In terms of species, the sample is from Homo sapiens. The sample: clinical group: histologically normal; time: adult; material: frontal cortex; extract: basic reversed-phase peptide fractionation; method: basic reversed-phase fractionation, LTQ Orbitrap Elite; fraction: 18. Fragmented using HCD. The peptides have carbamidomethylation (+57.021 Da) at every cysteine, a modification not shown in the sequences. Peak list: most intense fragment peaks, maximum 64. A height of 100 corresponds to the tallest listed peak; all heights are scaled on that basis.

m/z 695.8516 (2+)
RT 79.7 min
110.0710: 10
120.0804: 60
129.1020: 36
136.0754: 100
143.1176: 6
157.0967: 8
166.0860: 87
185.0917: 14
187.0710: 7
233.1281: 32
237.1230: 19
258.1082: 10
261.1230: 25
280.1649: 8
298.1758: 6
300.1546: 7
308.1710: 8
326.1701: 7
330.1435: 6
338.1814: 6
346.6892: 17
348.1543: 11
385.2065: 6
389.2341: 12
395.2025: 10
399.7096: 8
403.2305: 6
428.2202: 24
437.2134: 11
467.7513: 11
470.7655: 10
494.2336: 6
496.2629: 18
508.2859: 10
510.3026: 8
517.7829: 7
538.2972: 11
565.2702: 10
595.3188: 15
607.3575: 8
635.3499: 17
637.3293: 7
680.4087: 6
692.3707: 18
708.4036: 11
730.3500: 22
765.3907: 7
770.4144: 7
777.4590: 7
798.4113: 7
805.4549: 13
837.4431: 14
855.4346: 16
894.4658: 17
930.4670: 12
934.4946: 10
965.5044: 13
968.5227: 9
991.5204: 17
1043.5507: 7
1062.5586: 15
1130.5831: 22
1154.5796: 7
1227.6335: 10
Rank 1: YPSLSLHGIEGAF 0.70; or YPSLSIHGIEGAF 0.30
Fragment ions under the best match: 110.0710 [imm H] | 120.0804 [imm F] | 136.0754 [imm Y] | 157.0967 [internal PS-CO] | 166.0860 [y1+] | 185.0917 [internal PS] | 187.0710 [internal EG] | 233.1281 [a2+] | 237.1230 [y2+] | 258.1082 [internal EGA] | 261.1230 [b2+] | 280.1649 [internal PSL-H2O] | 298.1758 [internal PSL] | 300.1546 [internal GIE] | 308.1710 [internal LHG] | 330.1435 [b3-H2O+] | 338.1814 [internal SLH] | 348.1543 [b3+] | 385.2065 [internal PSLS] | 395.2025 [internal SLHG] | 399.7096 [b7++] | 428.2202 [b8++] | 437.2134 [internal HGIE] | 635.3499 [internal PSLSLH] | 730.3500 [y7+] | 770.4144 [a7+] | 798.4113 [b7+] | 855.4346 [b8+] | 930.4670 [y9+] | 968.5227 [b9+] | 1043.5507 [y10+] | 1130.5831 [y11+] | 1154.5796 [b11+] | 1227.6335 [y12+]